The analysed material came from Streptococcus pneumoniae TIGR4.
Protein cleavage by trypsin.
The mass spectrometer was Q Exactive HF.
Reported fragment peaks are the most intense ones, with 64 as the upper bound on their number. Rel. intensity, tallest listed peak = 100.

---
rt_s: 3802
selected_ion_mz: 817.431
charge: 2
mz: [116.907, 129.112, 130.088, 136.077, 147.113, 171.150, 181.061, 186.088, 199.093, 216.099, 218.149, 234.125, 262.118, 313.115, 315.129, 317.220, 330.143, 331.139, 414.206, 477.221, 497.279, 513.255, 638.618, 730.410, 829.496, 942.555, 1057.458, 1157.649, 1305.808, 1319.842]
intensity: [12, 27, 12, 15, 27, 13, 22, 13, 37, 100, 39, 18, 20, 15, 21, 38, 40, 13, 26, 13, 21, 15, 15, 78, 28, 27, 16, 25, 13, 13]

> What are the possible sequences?
SQNFSQLVGQEVVAK
Reliability: 0.99

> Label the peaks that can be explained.
- 130.088: y1-NH3
- 147.113: y1
- 186.088: int(GQ)
- 216.099: b2
- 218.149: y2
- 234.125: int(NF-CO)
- 262.118: int(NF)
- 313.115: b3-NH3
- 315.129: int(GQE)
- 317.220: y3
- 330.143: b3
- 730.410: y7
- 942.555: y9
- 1157.649: y11

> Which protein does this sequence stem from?
DNA-directed DNA polymerase (dnaX, A0A0H2UPM2), residues 11 to 25.

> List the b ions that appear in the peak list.
b2 and b3.